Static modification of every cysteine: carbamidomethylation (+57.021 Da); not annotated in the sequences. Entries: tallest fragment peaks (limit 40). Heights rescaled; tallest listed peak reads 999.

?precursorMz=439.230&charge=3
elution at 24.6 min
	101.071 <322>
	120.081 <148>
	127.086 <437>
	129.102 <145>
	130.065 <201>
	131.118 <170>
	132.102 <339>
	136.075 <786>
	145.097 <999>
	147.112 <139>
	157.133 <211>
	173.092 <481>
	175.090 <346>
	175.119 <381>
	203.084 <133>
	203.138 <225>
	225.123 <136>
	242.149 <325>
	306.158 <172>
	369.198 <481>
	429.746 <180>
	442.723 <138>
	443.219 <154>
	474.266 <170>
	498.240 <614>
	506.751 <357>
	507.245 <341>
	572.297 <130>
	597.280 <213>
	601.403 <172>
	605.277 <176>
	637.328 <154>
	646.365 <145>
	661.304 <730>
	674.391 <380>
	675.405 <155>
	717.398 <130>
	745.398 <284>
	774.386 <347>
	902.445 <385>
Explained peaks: 175.119: y1; 369.198: y3; 498.240: y4; 661.304: y5; 774.386: y6; 902.445: y7; 572.297: y9(2+); 173.092: b2; 442.723: y7-18(2+); 506.751: y8-18(2+); 507.245: y8-17(2+); 145.097: a2; 242.149: internal LQ; 101.071: imm Q; 136.075: imm Y
Candidate peptides:
1) TALQQLYEGHR - high, 99%
Modified residues: none
Formula: C57H90N18O18
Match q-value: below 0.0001
Protein's organism: Nezara viridula
Precursor neutral mass: 1314.668 Da
Order not fixed by the main ion series: T1-A2, L3-Q4, G9-H10

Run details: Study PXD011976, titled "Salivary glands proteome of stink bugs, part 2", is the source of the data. The sample under study is from Nezara viridula. Salivary gland proteomes of two phytophagous stink bugs, the invasive brown marmorated stink bug and the native southern green stink bug, were characterised by LC-MS/MS to compare salivary protein functions relevant to plant-insect interactions. This part of the dataset holds the southern green stink bug sample. Experimental condition: material: salivary glands; sex and stage: mature female; extract: soluble protein extract, trypsin digest. The protease here was trypsin. Measured on Q Exactive Plus.